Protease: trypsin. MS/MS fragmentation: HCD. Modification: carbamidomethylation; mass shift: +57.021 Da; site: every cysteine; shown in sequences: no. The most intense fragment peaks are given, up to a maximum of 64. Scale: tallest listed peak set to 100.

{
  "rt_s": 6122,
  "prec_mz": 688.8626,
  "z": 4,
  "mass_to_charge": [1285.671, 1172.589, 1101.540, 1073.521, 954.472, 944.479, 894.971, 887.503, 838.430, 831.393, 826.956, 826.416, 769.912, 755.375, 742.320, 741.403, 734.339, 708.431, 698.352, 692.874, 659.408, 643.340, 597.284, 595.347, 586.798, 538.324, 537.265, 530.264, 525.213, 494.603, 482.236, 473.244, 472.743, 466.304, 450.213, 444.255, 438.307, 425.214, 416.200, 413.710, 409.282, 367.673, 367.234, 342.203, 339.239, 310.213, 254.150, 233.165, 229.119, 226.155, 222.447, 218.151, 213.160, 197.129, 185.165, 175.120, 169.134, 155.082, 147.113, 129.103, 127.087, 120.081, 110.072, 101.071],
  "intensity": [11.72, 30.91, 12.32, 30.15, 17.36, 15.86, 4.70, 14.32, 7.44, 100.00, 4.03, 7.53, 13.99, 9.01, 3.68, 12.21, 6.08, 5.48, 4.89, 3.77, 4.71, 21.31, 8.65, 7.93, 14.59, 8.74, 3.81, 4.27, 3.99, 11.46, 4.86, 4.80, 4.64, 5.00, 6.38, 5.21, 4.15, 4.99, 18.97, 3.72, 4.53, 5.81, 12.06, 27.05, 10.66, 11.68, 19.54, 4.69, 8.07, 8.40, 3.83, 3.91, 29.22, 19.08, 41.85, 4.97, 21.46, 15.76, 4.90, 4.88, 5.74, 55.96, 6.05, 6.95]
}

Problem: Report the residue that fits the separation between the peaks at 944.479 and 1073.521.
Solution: The observed gap, 129.042, agrees with the residue mass of glutamate (E), 129.043.

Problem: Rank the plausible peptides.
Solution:
1) LVEMGPAGAQFLGPVIVEIPHFGSMR, probability 0.99

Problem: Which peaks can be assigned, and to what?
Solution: {"175.120": "y1 +R", "450.213": "y4 +GSM", "597.284": "y5 +F", "734.339": "y6 +H", "367.673": "y6(2+)", "831.393": "y7 +P", "416.200": "y7(2+)", "944.479": "y8 +I", "472.743": "y8(2+)", "1073.521": "y9 +E", "537.265": "y9(2+)", "1172.589": "y10 +V", "586.798": "y10(2+)", "1285.671": "y11 +I", "643.340": "y11(2+)", "692.874": "y12(2+) +V", "741.403": "y13(2+) +P", "494.603": "y13(3+)", "769.912": "y14(2+) +G", "213.160": "b2 +LV", "342.203": "b3 +E", "473.244": "b4 +M", "530.264": "b5 +G", "698.352": "b7 +PA", "755.375": "b8 +G", "826.416": "b9 +A", "954.472": "b10 +Q", "1101.540": "b11 +F", "185.165": "a2", "127.087": "internal GP-28", "155.082": "internal GP", "169.134": "internal PV-28", "197.129": "internal PV", "229.119": "internal VE", "254.150": "internal GPV", "310.213": "internal PVI", "367.234": "internal LGPV", "409.282": "internal PVIV", "425.214": "internal PAGAQ", "538.324": "internal PVIVE", "101.071": "Imm-Q", "110.072": "Imm-H", "120.081": "Imm-F"}